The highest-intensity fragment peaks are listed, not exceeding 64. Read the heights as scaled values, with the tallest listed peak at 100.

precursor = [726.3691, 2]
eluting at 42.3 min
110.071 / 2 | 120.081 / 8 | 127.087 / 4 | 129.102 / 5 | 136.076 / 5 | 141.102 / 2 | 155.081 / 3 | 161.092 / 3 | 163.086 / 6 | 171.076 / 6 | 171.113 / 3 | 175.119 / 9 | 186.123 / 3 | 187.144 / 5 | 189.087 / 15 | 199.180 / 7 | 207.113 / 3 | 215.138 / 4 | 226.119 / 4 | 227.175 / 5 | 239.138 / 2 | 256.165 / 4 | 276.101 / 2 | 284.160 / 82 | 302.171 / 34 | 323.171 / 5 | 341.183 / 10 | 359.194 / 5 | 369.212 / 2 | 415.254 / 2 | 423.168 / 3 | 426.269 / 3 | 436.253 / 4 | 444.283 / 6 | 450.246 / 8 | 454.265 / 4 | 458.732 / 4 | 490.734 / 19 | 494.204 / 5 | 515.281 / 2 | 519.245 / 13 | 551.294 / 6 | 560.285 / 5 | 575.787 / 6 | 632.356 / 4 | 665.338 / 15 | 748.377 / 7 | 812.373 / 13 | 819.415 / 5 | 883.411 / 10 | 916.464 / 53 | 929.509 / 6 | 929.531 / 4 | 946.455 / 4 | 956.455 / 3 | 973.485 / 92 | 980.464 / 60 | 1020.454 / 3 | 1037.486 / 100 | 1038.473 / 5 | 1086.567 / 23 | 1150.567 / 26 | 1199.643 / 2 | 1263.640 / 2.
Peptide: STILGPAM(ox)NTFQR
How sure: 99%
Modifications: oxidation on M8 | Monoisotopic mass: 1450.7238 Da | Matched intensity: 86% | Protein: Uncharacterized protein (SMACR_07974, A0A8S8ZUF5) | Location: 269-281 | Organism: Sordaria macrospora | Observed mass: 1450.724 Da
Fragment ions: {"120.081": "immonium F", "127.087": "internal-GP-CO", "155.081": "internal-GP", "161.092": "a2", "171.076": "b2-H2O", "171.113": "internal-LG", "175.119": "y1", "187.144": "internal-TI-CO", "189.087": "b2", "199.180": "internal-IL-CO", "215.138": "internal-TI", "226.119": "internal-GPA", "227.175": "internal-IL", "284.160": "b3-H2O", "302.171": "b3", "415.254": "b4", "450.246": "y3", "454.265": "b5-H2O", "458.732": "y8-CH4SO 2+", "490.734": "y8 2+", "519.245": "y9 2+", "551.294": "y4", "575.787": "y10 2+", "665.338": "y5", "748.377": "y6-CH4SO", "812.373": "y6", "819.415": "y7-CH4SO", "883.411": "y7", "916.464": "y8-CH4SO", "973.485": "y9-CH4SO", "980.464": "y8", "1020.454": "y9-NH3", "1037.486": "y9", "1086.567": "y10-CH4SO", "1150.567": "y10", "1263.640": "y11"}

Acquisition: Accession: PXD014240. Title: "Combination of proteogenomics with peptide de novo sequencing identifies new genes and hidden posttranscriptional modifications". Sample organism: Sordaria macrospora. The enzyme used for digestion was trypsin.